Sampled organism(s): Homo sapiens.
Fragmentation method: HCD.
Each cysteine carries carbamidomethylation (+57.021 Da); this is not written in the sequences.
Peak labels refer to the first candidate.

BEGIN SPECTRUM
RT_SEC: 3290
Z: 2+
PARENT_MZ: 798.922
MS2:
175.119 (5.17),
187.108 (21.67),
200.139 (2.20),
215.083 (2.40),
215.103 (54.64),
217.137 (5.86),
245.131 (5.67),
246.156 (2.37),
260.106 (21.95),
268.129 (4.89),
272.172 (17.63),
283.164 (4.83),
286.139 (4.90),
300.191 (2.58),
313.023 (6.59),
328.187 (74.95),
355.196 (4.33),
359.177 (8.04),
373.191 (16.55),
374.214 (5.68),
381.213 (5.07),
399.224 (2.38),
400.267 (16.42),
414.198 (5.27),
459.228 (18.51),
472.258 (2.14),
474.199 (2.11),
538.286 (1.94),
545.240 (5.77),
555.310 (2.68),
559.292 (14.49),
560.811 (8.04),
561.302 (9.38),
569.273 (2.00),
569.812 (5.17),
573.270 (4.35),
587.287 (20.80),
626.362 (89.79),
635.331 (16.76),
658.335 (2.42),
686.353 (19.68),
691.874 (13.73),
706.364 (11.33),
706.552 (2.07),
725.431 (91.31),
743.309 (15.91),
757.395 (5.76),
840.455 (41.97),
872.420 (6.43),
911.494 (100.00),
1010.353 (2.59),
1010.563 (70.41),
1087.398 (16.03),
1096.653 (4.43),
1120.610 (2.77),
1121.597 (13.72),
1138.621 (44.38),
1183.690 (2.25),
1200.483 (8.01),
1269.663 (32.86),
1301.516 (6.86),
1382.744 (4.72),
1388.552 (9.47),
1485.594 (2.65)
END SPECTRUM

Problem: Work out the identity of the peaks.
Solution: y1 at 175.119; a2 at 187.108; b2 at 215.103; internal IM-CO at 217.137; internal IM at 245.131; internal MQ at 260.106; y2 at 272.172; internal VAD at 286.139; a3 at 300.191; b3 at 328.187; internal PEK at 355.196; internal MQV at 359.177; internal IMQ at 373.191; y3 at 400.267; internal QVAD at 414.198; b4 at 459.228; internal VIMQ at 472.258; a5 at 559.292; y10-H2O 2+ at 560.811; y10-NH3 2+ at 561.302; b5-H2O at 569.273; y10 2+ at 569.812; b5 at 587.287; y5 at 626.362; y11 2+ at 635.331; b6 at 686.353; y12 2+ at 691.874; y6 at 725.431; b7 at 757.395; y7 at 840.455; b8 at 872.420; y8 at 911.494; y9 at 1010.563; y10-H2O at 1120.610; y10-NH3 at 1121.597; y10 at 1138.621; y11 at 1269.663; y12 at 1382.744

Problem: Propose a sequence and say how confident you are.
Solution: DVIMQVADVPEKPR, 0.99

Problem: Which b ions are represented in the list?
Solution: b2, b3, b4, b5, b6, b7 and b8.